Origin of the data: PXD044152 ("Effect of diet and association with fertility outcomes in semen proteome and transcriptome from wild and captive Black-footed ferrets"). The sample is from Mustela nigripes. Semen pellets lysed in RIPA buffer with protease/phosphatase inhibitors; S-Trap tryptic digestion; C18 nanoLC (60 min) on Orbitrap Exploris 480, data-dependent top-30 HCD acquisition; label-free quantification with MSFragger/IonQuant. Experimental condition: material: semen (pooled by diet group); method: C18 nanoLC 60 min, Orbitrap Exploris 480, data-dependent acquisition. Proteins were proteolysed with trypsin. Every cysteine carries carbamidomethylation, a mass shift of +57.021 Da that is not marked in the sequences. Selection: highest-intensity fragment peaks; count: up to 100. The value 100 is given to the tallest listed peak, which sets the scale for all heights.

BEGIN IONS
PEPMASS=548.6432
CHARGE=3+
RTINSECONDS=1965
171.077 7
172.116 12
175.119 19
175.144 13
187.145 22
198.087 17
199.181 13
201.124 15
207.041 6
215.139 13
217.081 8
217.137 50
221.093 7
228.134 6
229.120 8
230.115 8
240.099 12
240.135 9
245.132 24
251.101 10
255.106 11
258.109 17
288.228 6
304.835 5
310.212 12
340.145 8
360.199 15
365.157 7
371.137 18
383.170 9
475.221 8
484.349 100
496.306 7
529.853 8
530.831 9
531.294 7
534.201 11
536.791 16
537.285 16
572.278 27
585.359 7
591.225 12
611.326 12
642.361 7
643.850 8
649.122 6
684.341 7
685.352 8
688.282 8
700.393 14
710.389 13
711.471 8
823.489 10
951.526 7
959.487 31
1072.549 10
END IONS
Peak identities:
y1 +R 175.12
y3 +AN 360.20
y4 +N[+0.9840] 475.22
y5 +P 572.28
y9 959.49
y10^2+ +L 536.79
y12^2+ +TI 643.85
y13^2+ +I 700.39
b2 +ML 245.13
b11^2+ 585.36
a2 217.14
Putative peptide: MLITILGTTKPN[+0.9840]ANR, 90% or MLITILGTTKPNAN[+0.9840]R, 10%
Modifications: deamidation on N12
Error: +0.1 ppm
Matched intensity: 28%
Source protein: Galectin (LGALS3, M3Y2X7)
Observed mass: 1642.908 Da
Stretches of unproven order: M1-L2, T4-I5, G7-K10, A13-N14